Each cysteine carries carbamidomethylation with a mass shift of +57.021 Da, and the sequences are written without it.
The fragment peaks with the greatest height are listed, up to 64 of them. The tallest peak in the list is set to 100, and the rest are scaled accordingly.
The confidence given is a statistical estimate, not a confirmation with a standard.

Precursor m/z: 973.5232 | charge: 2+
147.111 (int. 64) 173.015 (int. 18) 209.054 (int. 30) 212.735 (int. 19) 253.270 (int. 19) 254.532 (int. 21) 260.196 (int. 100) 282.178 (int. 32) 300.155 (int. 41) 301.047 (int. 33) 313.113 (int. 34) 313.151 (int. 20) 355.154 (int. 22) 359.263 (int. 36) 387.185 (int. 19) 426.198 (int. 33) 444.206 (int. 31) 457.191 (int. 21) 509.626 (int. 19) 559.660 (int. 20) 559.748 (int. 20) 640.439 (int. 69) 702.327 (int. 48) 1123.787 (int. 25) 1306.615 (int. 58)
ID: DAISGLFEKETDPIAVIK
Estimated confidence: 0.90
Next best: none in contention
Modifications: none | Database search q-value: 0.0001 | Protein: Phosphate transport regulator (NITMOv2_0712, A0A0K2G864) | Protein positions: 158-175 | Taxon: Nitrospira moscoviensis | Observed mass: 1945.032 Da | Residues the ladder does not order: D1-I3, L6-D12, I14-A15
Peak identities: 147.111 y1, 260.196 y2, 359.263 y3, 640.439 y6, 300.155 b3, 387.185 b4, 444.206 b5, 1306.615 b12, 702.327 b13++, 426.198 b5-H2O, 282.178 PIA internal

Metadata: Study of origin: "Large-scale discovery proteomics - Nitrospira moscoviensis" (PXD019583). Derived from Nitrospira moscoviensis. Experimental condition: run type: fraction series; strain: M-1; genome: NZ_CP011801.1; material: cells; medium: NOB mineral salts medium with nitrite; setting: membrane bioreactor, steady state; extract: soluble protein fraction, high pH reversed-phase fractionated; fraction: high pH fraction 4. Proteolytic enzyme: trypsin. Instrument: Q Exactive.